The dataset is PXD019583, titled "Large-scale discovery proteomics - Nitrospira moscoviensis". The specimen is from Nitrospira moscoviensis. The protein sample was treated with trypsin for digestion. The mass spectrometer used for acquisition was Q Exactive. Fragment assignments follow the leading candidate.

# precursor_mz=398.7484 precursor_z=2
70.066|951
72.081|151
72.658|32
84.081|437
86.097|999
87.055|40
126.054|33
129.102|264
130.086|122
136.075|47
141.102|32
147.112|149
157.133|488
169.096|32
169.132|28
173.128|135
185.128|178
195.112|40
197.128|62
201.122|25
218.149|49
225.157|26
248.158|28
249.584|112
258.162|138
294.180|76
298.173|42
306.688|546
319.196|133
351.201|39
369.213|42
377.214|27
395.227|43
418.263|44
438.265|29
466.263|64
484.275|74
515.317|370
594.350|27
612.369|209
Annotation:
  70.066 immonium P
  72.081 immonium V
  84.081 immonium K-NH3
  86.097 immonium L/I
  129.102 y1-H2O
  130.086 y1-NH3
  141.102 int(AP-CO)
  147.112 y1
  157.133 a2
  169.096 int(AP)
  169.132 int(PV-CO)
  185.128 b2
  195.112 int(PP)
  197.128 int(PV)
  201.122 y2-NH3
  218.149 y2
  258.162 y5++
  294.180 int(PPV)
  298.173 y6-NH3++
  306.688 y6++
  319.196 y3
  369.213 int(PVTA)
  395.227 int(PPVT)
  418.263 y4
  466.263 int(PPVTA)
  515.317 y5
  612.369 y6
Likeliest peptide: LAPPVTAK (confidence 0.99)
PTMs: none
Share of listed intensity explained: 90%
Bond coverage: 6 of 7
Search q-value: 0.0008
Protein match: Carboxy-terminal-processing protease (ctpA, A0A0K2GG72)
Organism: Nitrospira moscoviensis
Precursor neutral mass: 795.482 Da
Order not shown by the fragments: L1-A2